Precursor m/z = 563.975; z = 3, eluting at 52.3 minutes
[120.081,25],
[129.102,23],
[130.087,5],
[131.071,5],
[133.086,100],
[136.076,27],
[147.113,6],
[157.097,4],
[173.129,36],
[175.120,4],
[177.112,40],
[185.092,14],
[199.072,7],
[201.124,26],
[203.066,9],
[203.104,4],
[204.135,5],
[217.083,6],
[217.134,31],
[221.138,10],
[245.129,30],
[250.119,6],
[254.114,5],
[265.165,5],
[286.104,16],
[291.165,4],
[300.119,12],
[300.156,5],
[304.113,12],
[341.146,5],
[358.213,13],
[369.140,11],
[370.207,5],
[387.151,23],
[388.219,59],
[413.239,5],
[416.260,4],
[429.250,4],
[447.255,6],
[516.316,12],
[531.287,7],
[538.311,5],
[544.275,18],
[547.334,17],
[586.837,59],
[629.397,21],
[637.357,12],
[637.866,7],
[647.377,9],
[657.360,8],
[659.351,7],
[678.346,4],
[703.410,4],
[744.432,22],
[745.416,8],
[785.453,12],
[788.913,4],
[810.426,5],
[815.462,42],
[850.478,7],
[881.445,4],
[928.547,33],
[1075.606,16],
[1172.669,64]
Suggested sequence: ISDTTPFLADLKPSGK, probability 98%
Modified residues: none | Chemical formula: C76H124N18O25 | Monoisotopic mass: 1688.8985 Da | Bonds covered: 14 of 15
Explained peaks:
[120.081,25] = immonium F,
[129.102,23] = y1-H2O,
[130.087,5] = y1-NH3,
[131.071,5] = ?,
[133.086,100] = ?,
[136.076,27] = ?,
[147.113,6] = y1,
[157.097,4] = int PS-CO,
[173.129,36] = a2,
[175.120,4] = ?,
[177.112,40] = ?,
[185.092,14] = int PS,
[199.072,7] = int DT-H2O,
[201.124,26] = b2,
[203.066,9] = int SD,
[203.104,4] = int TT,
[204.135,5] = y2,
[217.083,6] = int DT,
[217.134,31] = int PF-CO,
[221.138,10] = ?,
[245.129,30] = int PF,
[250.119,6] = ?,
[254.114,5] = ?,
[265.165,5] = ?,
[286.104,16] = int SDT-H2O,
[291.165,4] = y3,
[300.119,12] = ?,
[300.156,5] = int TTP,
[304.113,12] = int SDT,
[341.146,5] = ?,
[358.213,13] = int PFL,
[369.140,11] = ?,
[370.207,5] = y4-H2O,
[387.151,23] = ?,
[388.219,59] = y4,
[413.239,5] = int LADL,
[416.260,4] = ?,
[429.250,4] = int PFLA,
[447.255,6] = ?,
[516.316,12] = y5,
[531.287,7] = ?,
[538.311,5] = y10++,
[544.275,18] = int PFLAD,
[547.334,17] = ?,
[586.837,59] = y11++,
[629.397,21] = y6,
[637.357,12] = y12++,
[637.866,7] = ?,
[647.377,9] = ?,
[657.360,8] = int PFLADL,
[659.351,7] = ?,
[678.346,4] = ?,
[703.410,4] = ?,
[744.432,22] = y7,
[745.416,8] = ?,
[785.453,12] = ?,
[788.913,4] = y15++,
[810.426,5] = ?,
[815.462,42] = y8,
[850.478,7] = ?,
[881.445,4] = ?,
[928.547,33] = y9,
[1075.606,16] = y10,
[1172.669,64] = y11

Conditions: Sample origin: Maribacter sp. MAR_2009_72. Sample details: strain: MAR_2009_72 (DSM 29384); material: cells; medium: HaHa_100V with 0.3 g/L casamino acids; treatment: galactose; dose: 2 g/L; time: harvest at OD600 0.25. Digestion: trypsin. Instrument = Q Exactive HF; fragmentation = HCD.